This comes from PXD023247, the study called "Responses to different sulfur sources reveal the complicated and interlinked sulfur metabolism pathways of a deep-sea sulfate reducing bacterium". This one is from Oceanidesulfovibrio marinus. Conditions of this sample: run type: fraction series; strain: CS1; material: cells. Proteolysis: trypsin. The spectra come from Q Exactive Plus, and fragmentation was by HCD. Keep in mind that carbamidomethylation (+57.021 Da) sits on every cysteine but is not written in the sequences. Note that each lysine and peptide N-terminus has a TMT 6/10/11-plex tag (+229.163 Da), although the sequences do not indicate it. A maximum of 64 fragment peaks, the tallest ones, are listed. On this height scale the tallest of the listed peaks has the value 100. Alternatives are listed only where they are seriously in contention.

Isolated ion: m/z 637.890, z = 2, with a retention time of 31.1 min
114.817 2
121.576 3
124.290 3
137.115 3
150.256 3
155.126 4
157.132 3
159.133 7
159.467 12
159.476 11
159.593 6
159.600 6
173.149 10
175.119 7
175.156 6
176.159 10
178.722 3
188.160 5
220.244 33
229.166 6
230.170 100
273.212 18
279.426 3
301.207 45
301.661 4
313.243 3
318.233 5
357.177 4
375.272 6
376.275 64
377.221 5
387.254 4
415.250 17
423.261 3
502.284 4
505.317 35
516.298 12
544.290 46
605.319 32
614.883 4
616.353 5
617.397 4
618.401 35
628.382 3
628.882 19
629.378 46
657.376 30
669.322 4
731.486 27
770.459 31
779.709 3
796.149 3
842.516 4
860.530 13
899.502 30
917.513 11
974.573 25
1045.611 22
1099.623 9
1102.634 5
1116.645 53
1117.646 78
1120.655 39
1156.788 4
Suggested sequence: ANELLEK (prob. 99%)
Observed mass: 1273.765 Da
Order not shown by the fragments: none
What each peak is: 376.28 y1; 505.32 y2; 618.40 y3; 731.49 y4; 860.53 y5; 974.57 y6; 301.21 b1; 415.25 b2; 544.29 b3; 657.38 b4; 770.46 b5; 899.50 b6; 842.52 y5-H2O; 273.21 a1; 387.25 a2; 516.30 a3; 628.88 precursor-H2O^2+; 629.38 precursor-NH3^2+; 357.18 int NEL; 230.17 cleaved tag